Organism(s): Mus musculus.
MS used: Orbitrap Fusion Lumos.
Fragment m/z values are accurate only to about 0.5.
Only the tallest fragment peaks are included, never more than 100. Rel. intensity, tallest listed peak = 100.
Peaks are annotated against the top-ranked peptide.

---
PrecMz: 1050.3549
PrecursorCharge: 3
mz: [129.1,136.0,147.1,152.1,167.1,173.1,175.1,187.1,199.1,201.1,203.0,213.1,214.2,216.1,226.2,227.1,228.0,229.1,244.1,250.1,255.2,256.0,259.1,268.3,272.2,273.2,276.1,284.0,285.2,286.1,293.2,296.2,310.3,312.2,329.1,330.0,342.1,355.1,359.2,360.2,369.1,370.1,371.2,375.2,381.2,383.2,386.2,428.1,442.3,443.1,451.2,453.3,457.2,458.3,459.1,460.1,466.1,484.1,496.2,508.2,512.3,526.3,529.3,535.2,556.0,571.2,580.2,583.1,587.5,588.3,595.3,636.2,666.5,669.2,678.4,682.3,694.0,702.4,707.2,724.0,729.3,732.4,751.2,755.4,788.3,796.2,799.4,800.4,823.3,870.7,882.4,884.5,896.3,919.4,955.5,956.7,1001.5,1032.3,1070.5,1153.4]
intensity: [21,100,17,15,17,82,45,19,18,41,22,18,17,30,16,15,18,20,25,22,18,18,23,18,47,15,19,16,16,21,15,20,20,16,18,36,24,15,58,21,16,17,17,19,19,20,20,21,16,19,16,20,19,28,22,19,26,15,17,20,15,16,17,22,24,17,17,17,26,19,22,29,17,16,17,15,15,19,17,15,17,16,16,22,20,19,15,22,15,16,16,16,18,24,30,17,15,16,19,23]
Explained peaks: -
Suggested sequence: no reliable match
Observed mass: 3148.043 Da